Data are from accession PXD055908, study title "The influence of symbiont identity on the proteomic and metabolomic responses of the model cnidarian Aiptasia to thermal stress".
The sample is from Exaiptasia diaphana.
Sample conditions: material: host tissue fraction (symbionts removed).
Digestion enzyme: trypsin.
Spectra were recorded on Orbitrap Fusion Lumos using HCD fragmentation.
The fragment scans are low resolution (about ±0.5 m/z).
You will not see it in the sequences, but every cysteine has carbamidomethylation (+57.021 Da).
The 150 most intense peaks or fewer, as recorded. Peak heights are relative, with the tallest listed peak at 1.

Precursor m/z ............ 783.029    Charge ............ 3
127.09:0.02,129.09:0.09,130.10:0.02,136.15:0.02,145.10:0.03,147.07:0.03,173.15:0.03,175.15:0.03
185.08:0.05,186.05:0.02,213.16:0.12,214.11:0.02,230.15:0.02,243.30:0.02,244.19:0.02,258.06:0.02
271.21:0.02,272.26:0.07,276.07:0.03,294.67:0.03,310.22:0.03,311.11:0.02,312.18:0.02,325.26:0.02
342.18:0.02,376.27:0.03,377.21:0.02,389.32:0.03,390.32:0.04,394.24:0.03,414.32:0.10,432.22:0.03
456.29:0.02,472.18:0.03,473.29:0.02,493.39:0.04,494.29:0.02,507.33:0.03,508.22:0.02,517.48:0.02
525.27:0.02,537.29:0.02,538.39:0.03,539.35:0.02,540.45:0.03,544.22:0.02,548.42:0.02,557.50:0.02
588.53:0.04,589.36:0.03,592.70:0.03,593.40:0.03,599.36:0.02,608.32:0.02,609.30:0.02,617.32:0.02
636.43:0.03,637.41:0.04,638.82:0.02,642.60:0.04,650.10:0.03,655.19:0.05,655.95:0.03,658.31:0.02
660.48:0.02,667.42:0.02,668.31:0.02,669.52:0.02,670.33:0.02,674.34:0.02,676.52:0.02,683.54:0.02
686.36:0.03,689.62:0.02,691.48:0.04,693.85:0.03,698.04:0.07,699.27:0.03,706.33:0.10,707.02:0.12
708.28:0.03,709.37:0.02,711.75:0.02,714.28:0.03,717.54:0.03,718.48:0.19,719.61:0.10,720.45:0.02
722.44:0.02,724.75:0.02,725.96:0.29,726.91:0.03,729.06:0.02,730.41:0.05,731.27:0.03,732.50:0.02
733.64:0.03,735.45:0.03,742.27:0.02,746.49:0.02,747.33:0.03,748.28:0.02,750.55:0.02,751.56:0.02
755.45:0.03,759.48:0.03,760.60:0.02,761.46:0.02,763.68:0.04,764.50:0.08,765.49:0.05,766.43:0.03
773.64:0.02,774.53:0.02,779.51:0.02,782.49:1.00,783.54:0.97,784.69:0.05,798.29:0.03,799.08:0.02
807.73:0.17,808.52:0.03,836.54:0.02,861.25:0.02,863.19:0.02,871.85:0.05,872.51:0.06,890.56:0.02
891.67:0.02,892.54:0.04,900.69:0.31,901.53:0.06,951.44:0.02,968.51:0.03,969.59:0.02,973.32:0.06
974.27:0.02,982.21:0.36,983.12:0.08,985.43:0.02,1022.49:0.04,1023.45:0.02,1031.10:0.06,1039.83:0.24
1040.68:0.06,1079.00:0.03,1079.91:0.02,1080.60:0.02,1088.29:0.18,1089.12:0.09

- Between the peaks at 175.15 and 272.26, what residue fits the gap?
  A difference of 97.11 is observed; it matches proline (P), residue mass 97.05.

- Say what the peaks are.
  175.15 [y1], 272.26 [y2], 432.22 [y3], 294.67 [y4²⁺], 985.43 [y8], 493.39 [y8²⁺], 592.70 [y10²⁺], 642.60 [y11²⁺], 807.73 [y14²⁺], 900.69 [y16²⁺], 982.21 [y17²⁺], 655.19 [y17³⁺], 1039.83 [y18²⁺], 1088.29 [y19²⁺], 725.96 [y19³⁺], 173.15 [b2], 730.41 [b14²⁺], 968.51 [y8-NH3], 145.10 [a2], 706.33 [y12²⁺ or a7], 136.15 [Imm-Y], 969.59 [y8-NH3 13C]

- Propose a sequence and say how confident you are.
  ATPDYGESDQVAKPQGDRCPR
Confidence: 0.99
Close rivals: none found